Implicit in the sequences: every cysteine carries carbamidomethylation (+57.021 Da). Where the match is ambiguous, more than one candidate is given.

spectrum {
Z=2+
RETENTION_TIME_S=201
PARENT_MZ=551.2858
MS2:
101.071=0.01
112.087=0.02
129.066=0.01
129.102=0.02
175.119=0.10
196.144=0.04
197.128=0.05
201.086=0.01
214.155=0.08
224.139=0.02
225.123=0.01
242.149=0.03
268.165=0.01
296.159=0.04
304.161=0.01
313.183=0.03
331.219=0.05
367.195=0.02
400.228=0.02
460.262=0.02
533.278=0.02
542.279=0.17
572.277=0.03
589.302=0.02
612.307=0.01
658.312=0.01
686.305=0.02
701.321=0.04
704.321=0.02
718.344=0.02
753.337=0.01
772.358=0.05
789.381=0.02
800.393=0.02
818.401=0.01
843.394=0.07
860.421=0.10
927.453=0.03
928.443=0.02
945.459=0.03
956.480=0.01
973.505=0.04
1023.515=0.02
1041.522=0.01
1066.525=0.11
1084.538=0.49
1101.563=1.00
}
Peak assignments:
175.119,y1
331.219,y2
460.262,y3
589.302,y4
718.344,y5
789.381,y6
860.421,y7
973.505,y8
242.149,b2
313.183,b3
927.453,b8
572.277,y4-NH3
701.321,y5-NH3
772.358,y6-NH3
843.394,y7-NH3
956.480,y8-NH3
224.139,b2-H2O
225.123,b2-NH3
296.159,b3-NH3
367.195,b4-NH3
753.337,b7-H2O
101.071,a1
214.155,a2
542.279,precursor-H2O++
1101.563,precursor
112.087,R-NH3 immonium
Best match: QLAAEEERR - high, 99%
Molecular formula: C44H76N16O17; Theoretical neutral mass: 1100.5574 Da; Precursor error: -0.4 ppm; Backbone bonds with an ion: 8 of 8; Precursor neutral mass: 1100.557 Da

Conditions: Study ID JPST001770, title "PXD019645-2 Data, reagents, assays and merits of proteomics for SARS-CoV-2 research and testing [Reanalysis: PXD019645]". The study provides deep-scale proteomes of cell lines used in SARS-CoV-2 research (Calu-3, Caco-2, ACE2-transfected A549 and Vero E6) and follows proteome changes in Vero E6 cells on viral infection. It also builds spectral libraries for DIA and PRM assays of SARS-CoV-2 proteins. Cell line proteomes, deep-scale with peptide fractionation; LC-MS/MS on an Orbitrap Fusion Lumos; reanalysed with MaxQuant. Proteins were subjected to digestion with trypsin. Recorded on Orbitrap Fusion Lumos.